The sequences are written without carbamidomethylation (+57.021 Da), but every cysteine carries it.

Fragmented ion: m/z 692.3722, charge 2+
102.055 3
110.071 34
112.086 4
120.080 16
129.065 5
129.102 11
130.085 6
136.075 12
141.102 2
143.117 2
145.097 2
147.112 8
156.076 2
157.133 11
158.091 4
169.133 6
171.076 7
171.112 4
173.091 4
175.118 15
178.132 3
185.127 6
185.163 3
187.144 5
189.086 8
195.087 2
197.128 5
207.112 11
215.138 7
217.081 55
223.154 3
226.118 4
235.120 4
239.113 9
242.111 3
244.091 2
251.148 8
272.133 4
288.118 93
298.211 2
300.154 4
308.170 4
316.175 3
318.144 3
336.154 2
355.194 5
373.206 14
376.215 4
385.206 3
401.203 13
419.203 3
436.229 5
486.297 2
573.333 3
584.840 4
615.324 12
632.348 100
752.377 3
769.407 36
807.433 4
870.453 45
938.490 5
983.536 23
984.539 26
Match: TDAILTHPVFNR (confident)
PTMs: none | Chemical formula: C62H98N18O18 | Calculated monoisotopic mass: 1382.7306 Da | Precursor error: -0.6 ppm | Share of listed intensity explained: 78% | Neutral mass: 1382.730 Da | Stretches of unproven order: T1-D2, P8-V9, F10-N11
Fragment assignments:
175.118,y1
436.229,y3
632.348,y5
769.407,y6
385.206,y6(2+)
870.453,y7
983.536,y8
217.081,b2
288.118,b3
401.203,b4
158.091,y1-NH3
272.133,y2-NH3
419.203,y3-NH3
752.377,y6-NH3
189.086,a2
373.206,a4
157.133,internal AI-CO
169.133,internal PV-CO
185.127,internal AI
187.144,internal LT-CO
197.128,internal PV
215.138,internal LT
235.120,internal HP
239.113,internal TH
298.211,internal AIL
300.154,internal DAI
110.071,imm. H
112.086,imm. R-NH3
120.080,imm. F
984.539,y8 iso1

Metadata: The digest was prepared with trypsin. The mass spectrometer was Q Exactive. Processing: isotope clusters collapsed and converted to charge 1; other peaks left as measured.